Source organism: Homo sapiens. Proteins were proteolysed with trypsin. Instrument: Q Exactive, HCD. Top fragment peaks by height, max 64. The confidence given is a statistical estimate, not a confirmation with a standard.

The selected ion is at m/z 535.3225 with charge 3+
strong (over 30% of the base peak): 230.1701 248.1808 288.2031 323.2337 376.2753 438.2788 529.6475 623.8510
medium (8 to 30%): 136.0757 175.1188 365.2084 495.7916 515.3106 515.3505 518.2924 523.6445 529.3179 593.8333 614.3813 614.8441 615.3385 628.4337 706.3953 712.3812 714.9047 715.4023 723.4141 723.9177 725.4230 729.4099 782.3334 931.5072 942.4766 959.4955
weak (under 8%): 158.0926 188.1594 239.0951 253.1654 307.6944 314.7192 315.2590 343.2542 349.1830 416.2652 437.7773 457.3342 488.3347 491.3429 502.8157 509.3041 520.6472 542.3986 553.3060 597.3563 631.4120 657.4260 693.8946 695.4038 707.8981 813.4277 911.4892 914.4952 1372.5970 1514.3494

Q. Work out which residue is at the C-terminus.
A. Lysine (K)

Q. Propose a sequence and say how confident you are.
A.
1) [TMT6plex]-LRDDTELRK[TMT6plex] | 99%

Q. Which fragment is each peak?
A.
m/z 230.1701: whole tag
m/z 307.6944: b3^2+
m/z 314.7192: y3-NH3^2+
m/z 315.2590: a1
m/z 323.2337: y3^2+
m/z 343.2542: b1
m/z 365.2084: b4^2+
m/z 376.2753: y1
m/z 438.2788: y5^2+
m/z 495.7916: y6^2+
m/z 515.3505: y2-NH3
m/z 529.3179: p-H2O^3+
m/z 529.6475: p-NH3^3+
m/z 553.3060: y7^2+
m/z 597.3563: b3-NH3
m/z 614.3813: b3
m/z 614.8441: b8^2+
m/z 628.4337: y3-NH3
m/z 712.3812: b4-NH3
m/z 729.4099: b4
m/z 813.4277: b5-NH3
m/z 931.5072: a6
m/z 942.4766: b6-NH3
m/z 959.4955: b6

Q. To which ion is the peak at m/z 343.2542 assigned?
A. m/z 343.2542 is due to b1, that is, the first residue (L), charge 1+.